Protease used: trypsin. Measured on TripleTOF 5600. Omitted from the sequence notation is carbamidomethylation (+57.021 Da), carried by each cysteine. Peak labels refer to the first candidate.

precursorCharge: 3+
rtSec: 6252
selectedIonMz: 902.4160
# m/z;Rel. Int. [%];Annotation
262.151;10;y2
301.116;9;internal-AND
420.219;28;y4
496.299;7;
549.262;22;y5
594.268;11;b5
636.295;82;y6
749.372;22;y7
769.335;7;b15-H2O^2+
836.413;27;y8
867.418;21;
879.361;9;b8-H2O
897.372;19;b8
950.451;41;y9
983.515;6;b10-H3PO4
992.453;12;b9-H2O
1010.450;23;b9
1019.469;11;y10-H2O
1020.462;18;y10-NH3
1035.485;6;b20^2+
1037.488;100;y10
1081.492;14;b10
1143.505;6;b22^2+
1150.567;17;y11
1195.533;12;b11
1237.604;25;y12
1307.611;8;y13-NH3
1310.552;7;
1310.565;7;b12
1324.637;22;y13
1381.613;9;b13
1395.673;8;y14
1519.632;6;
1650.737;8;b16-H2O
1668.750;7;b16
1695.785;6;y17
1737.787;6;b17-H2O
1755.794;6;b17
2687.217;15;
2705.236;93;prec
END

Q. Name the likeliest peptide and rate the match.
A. KAS(+79.97)NISDTIANDASSLSNSISEGTSR 90%; alternatively KASNIS(+79.97)DTIANDASSLSNSISEGTSR 10%

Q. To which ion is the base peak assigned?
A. You are looking at y10 at m/z 1037.488, which corresponds to the last 10 residues (SNSISEGTSR), charge 1+.

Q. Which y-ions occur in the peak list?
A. y2, y4, y5, y6, y7, y8, y9, y10, y11, y12, y13, y14 and y17.

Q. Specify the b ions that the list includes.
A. b5, b8, b9, b10, b11, b12, b13, b16, b17, b20 and b22.